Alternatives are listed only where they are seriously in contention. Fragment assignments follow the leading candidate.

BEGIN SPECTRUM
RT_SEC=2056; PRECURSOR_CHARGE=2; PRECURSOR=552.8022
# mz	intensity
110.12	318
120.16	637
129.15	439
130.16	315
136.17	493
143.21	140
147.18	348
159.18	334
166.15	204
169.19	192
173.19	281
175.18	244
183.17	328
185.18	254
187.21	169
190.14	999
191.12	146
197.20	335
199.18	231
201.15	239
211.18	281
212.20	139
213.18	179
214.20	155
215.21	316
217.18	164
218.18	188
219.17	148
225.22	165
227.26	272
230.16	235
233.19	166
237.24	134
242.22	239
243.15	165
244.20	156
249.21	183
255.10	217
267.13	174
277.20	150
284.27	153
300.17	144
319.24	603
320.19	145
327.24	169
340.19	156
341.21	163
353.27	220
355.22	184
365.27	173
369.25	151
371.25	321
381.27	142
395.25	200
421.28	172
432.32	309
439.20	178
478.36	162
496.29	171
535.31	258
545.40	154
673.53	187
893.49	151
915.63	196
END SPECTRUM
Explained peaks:
147.18	y1+
218.18	y2+
319.24	y3+
432.32	y4+
545.40	y5+
673.53	y6+
915.63	y8+
190.14	b1+
129.15	y1-H2O+
201.15	y2-NH3+
Match: (ac)-M(ox)EIQILTAK - very high, 99%
Mods: acetylation on the N-terminus and oxidation on M1
Formula: C48H85N11O16S
Calculated mass: 1103.5896 Da
Matched intensity: 24%
Cleavages seen: 7 of 8
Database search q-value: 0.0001
Protein: very-long-chain enoyl-CoA reductase (725146, A0A7M7FYX1)
Position in protein: 1-9
Taxon: Apis mellifera
Precursor neutral mass: 1103.590 Da

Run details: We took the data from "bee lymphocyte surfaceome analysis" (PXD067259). Species: Apis mellifera. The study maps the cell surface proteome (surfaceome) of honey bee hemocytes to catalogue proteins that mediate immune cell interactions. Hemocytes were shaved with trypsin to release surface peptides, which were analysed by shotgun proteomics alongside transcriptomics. The sample: material: hemocytes; extract: cell-surface tryptic shaving peptides. Peptides were produced with trypsin as the protease. Acquisition: HCD on Orbitrap Exploris 240. The fragment scans are low resolution (about ±0.5 m/z).